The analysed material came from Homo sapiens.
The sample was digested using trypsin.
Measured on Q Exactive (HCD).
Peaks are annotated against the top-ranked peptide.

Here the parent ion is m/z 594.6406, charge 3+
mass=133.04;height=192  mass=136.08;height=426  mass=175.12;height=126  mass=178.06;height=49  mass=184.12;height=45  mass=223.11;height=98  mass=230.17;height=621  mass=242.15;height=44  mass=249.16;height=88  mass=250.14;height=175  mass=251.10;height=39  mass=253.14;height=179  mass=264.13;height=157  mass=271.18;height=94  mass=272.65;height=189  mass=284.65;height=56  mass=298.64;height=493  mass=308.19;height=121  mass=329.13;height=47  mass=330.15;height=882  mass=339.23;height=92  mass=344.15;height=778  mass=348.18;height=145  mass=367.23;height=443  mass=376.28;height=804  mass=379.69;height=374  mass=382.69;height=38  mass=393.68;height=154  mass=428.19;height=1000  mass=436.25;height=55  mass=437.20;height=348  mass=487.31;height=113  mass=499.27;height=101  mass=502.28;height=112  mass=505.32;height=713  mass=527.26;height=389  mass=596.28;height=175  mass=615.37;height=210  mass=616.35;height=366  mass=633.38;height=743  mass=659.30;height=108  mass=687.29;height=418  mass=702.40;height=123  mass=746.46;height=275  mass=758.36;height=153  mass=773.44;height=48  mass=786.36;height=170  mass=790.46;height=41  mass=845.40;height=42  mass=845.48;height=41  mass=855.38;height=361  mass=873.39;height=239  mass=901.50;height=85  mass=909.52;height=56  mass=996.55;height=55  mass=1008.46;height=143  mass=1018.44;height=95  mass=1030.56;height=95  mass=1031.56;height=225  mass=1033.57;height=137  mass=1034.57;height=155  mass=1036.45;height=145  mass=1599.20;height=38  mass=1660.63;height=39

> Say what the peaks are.
376.28  y1 +K[TMT6plex]
505.32  y2 +E
633.38  y3 +Q
746.46  y4 +L
909.52  y5 +Y
996.55  y6 +S
367.23  b1 +[TMT6plex]-H
184.12  b1^2
527.26  b2 +C[Carbamidomethyl]
264.13  b2^2
687.29  b3 +C[Carbamidomethyl]
344.15  b3^2
786.36  b4 +V
393.68  b4^2
873.39  b5 +S
437.20  b5^2
1036.45  b6 +Y
487.31  y2-H2O
615.37  y3-H2O
616.35  y3-NH3
308.19  y3-H2O^2
855.38  b5-H2O
428.19  b5-H2O^2
1018.44  b6-H2O
339.23  a1
499.27  a2
659.30  a3
758.36  a4
1008.46  a6
223.11  int SY-CO
242.15  int LQ
251.10  int SY
133.04  imm. C(cam)
136.08  imm. Y
230.17  tag ion

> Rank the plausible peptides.
[TMT6plex]-HC[Carbamidomethyl]C[Carbamidomethyl]VSYLQEK[TMT6plex] 99%

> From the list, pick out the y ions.
y1, y2, y3, y4, y5 and y6.

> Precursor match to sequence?
Since the calculated m/z is 594.6408, the error works out to -0.4 ppm.